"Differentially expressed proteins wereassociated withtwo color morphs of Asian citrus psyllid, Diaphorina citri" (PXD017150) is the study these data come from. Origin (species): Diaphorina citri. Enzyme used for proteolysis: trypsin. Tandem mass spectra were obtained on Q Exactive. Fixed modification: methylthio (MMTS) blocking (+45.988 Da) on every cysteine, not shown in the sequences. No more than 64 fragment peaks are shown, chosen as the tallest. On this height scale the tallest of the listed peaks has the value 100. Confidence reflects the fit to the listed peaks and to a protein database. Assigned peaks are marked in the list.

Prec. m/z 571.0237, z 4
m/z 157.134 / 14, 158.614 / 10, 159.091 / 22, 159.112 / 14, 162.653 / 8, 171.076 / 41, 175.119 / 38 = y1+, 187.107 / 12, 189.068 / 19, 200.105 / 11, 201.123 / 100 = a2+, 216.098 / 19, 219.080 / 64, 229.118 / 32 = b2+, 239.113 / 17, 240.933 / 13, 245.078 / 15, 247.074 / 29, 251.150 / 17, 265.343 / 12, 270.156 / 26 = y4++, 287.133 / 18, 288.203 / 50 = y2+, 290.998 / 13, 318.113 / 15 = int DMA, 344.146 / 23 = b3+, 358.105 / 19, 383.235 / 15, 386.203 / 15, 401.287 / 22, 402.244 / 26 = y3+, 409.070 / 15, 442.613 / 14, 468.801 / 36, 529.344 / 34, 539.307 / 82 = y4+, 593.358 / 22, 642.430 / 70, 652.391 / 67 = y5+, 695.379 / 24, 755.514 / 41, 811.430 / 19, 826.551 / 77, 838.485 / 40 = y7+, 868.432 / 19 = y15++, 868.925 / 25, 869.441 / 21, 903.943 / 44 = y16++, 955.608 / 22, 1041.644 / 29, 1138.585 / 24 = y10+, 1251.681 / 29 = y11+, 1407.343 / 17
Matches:
  VEDMADMTHLNDASVLHNLR | 99%
Molecular formula: C94H153N29O33S2; Calculated monoisotopic mass: 2280.0627 Da; Mass error: +1.3 ppm; Bonds covered: 12 of 19; Protein match: Myosin heavy chain, muscle-like isoform X9 (LOC103524328, A0A3Q0JLL7); Location: 89-108; Observed mass: 2280.066 Da; Order not shown by the fragments: V1-E2, D6-H9, N11-A13, S14-V15